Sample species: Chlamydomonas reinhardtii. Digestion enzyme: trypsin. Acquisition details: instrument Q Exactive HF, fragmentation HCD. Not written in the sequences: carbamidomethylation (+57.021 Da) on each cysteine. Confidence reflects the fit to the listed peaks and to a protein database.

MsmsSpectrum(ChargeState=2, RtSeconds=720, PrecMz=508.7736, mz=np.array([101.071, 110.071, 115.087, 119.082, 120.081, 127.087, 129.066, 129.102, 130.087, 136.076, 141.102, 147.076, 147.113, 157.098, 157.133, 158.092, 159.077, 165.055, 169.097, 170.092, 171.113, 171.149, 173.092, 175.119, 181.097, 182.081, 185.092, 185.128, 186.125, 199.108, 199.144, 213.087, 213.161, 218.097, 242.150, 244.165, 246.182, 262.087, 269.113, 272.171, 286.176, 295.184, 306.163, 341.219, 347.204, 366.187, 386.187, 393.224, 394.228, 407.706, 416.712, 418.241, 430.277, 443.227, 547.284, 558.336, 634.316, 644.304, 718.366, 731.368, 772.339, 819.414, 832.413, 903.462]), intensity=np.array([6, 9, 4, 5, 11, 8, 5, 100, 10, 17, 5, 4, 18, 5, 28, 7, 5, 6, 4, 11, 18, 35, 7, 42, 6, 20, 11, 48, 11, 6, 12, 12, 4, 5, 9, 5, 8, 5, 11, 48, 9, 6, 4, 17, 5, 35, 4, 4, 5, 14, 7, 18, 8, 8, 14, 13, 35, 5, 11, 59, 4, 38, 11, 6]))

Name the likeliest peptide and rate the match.
1) LATPSEATAR, very strong

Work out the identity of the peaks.
157.133 [a2], 158.092 [y1-NH3], 175.119 [y1], 185.128 [b2], 286.176 [b3], 347.204 [y3], 366.187 [y7^2+], 407.706 [y8-H2O^2+], 416.712 [y8^2+], 418.241 [y4], 443.227 [y9-H2O^2+], 547.284 [y5], 634.316 [y6], 731.368 [y7], 832.413 [y8]

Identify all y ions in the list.
y1, y3, y4, y5, y6, y7 and y8.

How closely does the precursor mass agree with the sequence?
A theoretical m/z of 508.7722 puts the error at +2.8 ppm.

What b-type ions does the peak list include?
b2 and b3.

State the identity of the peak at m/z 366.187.
m/z 366.187 is assigned as y7^2+, that is, the last 7 residues (PSEATAR), charge 2+.